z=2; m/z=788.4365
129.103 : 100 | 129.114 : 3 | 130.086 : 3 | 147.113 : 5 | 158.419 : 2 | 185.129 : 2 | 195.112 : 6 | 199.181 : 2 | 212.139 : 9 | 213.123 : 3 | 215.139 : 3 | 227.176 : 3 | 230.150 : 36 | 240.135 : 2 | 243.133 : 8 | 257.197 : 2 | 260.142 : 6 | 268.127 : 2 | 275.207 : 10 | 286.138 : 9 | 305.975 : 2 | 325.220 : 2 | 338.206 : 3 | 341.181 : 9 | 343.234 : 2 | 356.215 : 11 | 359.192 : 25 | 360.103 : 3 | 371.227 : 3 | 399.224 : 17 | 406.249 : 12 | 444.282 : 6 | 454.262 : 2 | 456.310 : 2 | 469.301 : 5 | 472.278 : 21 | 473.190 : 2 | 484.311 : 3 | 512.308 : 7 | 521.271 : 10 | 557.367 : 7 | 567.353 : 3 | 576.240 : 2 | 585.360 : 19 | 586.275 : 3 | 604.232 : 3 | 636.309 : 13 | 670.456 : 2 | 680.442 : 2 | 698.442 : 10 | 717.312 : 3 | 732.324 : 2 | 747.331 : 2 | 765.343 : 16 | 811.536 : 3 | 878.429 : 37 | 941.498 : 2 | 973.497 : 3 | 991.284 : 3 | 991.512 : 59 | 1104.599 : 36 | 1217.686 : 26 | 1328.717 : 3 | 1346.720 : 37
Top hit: TKELIILEDDMKK (almost certain)
Modified residues: none | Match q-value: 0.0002 | From protein: Ferredoxin--NADP(+) reductase subunit alpha (CD630_15360, Q18C55) | Organism: Clostridioides difficile | Observed mass: 1574.858 Da | Residues whose order the peaks leave open: T1-K2
Peak annotations:
129.103 : 100 [y1-H2O] | 129.114 : 3 [none] | 130.086 : 3 [y1-NH3] | 147.113 : 5 [y1] | 158.419 : 2 [none] | 185.129 : 2 [none] | 195.112 : 6 [none] | 199.181 : 2 [int. LI-CO] | 212.139 : 9 [b2-H2O] | 213.123 : 3 [b2-NH3] | 215.139 : 3 [int. EL-CO] | 227.176 : 3 [int. LI] | 230.150 : 36 [b2] | 240.135 : 2 [none] | 243.133 : 8 [int. EL] | 257.197 : 2 [y2-H2O] | 260.142 : 6 [int. MK] | 268.127 : 2 [none] | 275.207 : 10 [y2] | 286.138 : 9 [none] | 305.975 : 2 [none] | 325.220 : 2 [none] | 338.206 : 3 [int. ELI-H2O] | 341.181 : 9 [b3-H2O] | 343.234 : 2 [none] | 356.215 : 11 [int. ELI] | 359.192 : 25 [b3] | 360.103 : 3 [int. EDD] | 371.227 : 3 [int. KEL] | 399.224 : 17 [none] | 406.249 : 12 [y3] | 444.282 : 6 [a4] | 454.262 : 2 [b4-H2O] | 456.310 : 2 [none] | 469.301 : 5 [int. ELII] | 472.278 : 21 [b4] | 473.190 : 2 [int. LEDD] | 484.311 : 3 [int. KELI] | 512.308 : 7 [none] | 521.271 : 10 [y4] | 557.367 : 7 [a5] | 567.353 : 3 [b5-H2O] | 576.240 : 2 [none] | 585.360 : 19 [b5] | 586.275 : 3 [none] | 604.232 : 3 [none] | 636.309 : 13 [y5] | 670.456 : 2 [none] | 680.442 : 2 [b6-H2O] | 698.442 : 10 [b6] | 717.312 : 3 [none] | 732.324 : 2 [none] | 747.331 : 2 [y6-H2O] | 765.343 : 16 [y6] | 811.536 : 3 [b7] | 878.429 : 37 [y7] | 941.498 : 2 [none] | 973.497 : 3 [y8-H2O] | 991.284 : 3 [none] | 991.512 : 59 [y8] | 1104.599 : 36 [y9] | 1217.686 : 26 [y10] | 1328.717 : 3 [y11-H2O] | 1346.720 : 37 [y11]

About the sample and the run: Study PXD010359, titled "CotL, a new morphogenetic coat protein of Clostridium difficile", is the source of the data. The sample is from Clostridioides difficile 630. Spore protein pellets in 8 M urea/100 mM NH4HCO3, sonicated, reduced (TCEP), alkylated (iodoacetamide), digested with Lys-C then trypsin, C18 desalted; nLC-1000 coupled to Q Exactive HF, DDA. Sample conditions: strain: 630; material: spores; extract: total spore proteins, urea 8 M. The enzyme used for digestion was trypsin. The instrument in this experiment was Q Exactive HF; ions were fragmented by HCD.